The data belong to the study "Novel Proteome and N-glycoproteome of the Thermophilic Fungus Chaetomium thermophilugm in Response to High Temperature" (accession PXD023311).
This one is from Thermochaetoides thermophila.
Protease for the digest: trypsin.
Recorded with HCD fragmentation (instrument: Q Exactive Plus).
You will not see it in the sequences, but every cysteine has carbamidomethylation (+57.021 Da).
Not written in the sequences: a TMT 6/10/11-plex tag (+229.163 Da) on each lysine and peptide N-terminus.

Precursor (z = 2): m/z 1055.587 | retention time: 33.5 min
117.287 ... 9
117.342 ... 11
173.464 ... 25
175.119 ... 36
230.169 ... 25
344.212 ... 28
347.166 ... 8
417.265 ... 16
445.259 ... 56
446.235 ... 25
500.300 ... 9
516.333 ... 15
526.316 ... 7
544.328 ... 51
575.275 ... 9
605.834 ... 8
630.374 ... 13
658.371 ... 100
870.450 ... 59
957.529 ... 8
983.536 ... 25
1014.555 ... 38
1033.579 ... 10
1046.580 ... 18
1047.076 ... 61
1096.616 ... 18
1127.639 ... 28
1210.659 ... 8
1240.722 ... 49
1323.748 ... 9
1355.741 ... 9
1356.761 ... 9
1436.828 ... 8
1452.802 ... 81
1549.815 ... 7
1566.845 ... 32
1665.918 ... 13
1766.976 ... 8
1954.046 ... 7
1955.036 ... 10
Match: NTVNPDIIGGLIVEVGDR
Estimated confidence: secure
Monoisotopic mass: 2109.1633 Da | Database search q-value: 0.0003 | Protein match: ATP synthase subunit 5, mitochondrial (CTHT_0005850, G0RY90) | Protein positions: 187-204 | Protein's organism: Chaetomium thermophilum | Measured neutral mass: 2109.159 Da
Ion assignments: 175.119 y1+, 230.169 cleaved tag, 344.212 b1+, 347.166 y3+, 417.265 a2+, 445.259 b2+, 446.235 y4+, 516.333 a3+, 526.316 b3-H2O+, 544.328 b3+, 575.275 y5+, 630.374 a4+, 658.371 b4+, 870.450 b6+, 957.529 y9+, 983.536 b7+, 1014.555 y10+, 1046.580 prec-H2O++, 1047.076 prec-NH3++, 1096.616 b8+, 1127.639 y11+, 1210.659 b10+, 1240.722 y12+, 1323.748 b11+, 1355.741 y13+, 1436.828 b12+, 1452.802 y14+, 1549.815 y15-NH3+, 1566.845 y15+, 1665.918 y16+, 1766.976 y17+